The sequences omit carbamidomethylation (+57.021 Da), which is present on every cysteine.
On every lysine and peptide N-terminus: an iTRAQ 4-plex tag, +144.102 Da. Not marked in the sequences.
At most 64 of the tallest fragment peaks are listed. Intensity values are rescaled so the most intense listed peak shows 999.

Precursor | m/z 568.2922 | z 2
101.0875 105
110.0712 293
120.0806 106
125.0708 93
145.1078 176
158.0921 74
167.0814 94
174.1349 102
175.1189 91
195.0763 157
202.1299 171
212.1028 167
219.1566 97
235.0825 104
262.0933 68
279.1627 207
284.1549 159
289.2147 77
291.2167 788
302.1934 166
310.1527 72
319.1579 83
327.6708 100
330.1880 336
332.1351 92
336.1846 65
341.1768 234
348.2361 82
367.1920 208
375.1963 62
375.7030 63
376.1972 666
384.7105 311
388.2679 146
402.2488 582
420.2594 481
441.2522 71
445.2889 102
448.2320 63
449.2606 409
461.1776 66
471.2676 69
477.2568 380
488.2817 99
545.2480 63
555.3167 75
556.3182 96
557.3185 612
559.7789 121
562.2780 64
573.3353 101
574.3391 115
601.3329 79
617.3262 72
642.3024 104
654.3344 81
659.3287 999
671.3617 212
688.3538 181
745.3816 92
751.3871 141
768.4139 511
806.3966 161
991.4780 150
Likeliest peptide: GQFPNLCR, probability 0.99
Formula: C46[13C]3H78N15[15N]O13S
Matched intensity: 31%
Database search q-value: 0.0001
Protein: Lactotransferrin (LTF, P02788)
Residues: 183-190
Protein's organism: Homo sapiens
Residues whose order the peaks leave open: L6-C7
Interpreted peaks:
  175.1189 y1+
  448.2320 y3+
  562.2780 y4+
  659.3287 y5+
  806.3966 y6+
  202.1299 b1+
  330.1880 b2+
  477.2568 b3+
  688.3538 b5+
  158.0921 y1-NH3+
  545.2480 y4-NH3+
  642.3024 y5-NH3+
  174.1349 a1+
  302.1934 a2+
  449.2606 a3+
  559.7789 precursor-NH3++
  120.0806 F immonium
  145.1078 whole tag

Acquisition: Source species: Homo sapiens. Experimental condition: material: brain vessel tissue; groups in itraq mix: control and three intracranial aneurysm subgroups (pooled). Digestion protease: trypsin. The mass spectrometer used was LTQ Orbitrap, with HCD as the fragmentation method.